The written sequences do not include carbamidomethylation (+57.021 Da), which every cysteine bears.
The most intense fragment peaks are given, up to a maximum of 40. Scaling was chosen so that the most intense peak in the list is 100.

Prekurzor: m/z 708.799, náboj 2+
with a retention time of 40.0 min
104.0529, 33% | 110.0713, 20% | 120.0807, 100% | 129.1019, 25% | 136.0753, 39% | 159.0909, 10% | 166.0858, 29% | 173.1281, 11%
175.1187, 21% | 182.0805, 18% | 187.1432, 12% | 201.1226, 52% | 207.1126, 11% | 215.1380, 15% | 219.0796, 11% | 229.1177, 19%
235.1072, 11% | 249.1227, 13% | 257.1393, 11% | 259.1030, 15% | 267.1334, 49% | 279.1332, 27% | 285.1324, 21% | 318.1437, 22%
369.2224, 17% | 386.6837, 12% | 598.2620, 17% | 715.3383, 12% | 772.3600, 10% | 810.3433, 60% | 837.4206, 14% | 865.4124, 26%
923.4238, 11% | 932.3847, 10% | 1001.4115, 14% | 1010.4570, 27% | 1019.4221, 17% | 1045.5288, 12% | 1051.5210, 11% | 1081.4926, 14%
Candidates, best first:
* HFSETLGCSMTF	99%
Intensity explained: 40%
Backbone bonds with an ion: 7 of 11
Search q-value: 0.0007
Neutral mass: 1415.583 Da
Order taken from the database: H1-F2, S3-L6
Peak identities: 120.0807 imm F, 267.1334 y2, 104.0529 imm M, 166.0858 y1, 285.1324 b2, 110.0713 imm H, 1019.4221 b9, 1001.4115 b9-H2O, 249.1227 y2-H2O, 386.6837 b7++, 715.3383 b6, 257.1393 a2, 772.3600 b7, 932.3847 b8

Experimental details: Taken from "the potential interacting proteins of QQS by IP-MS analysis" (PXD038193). Species of origin: Arabidopsis thaliana. Recorded for this sample: material: anthers; time: flower stage 12-15; genotype: QQS overexpression (35S:QQS-Flag); extract: anti-FLAG immunoprecipitation. The proteins were cleaved with trypsin. The fragmentation method was HCD, and the measurements were made on LTQ.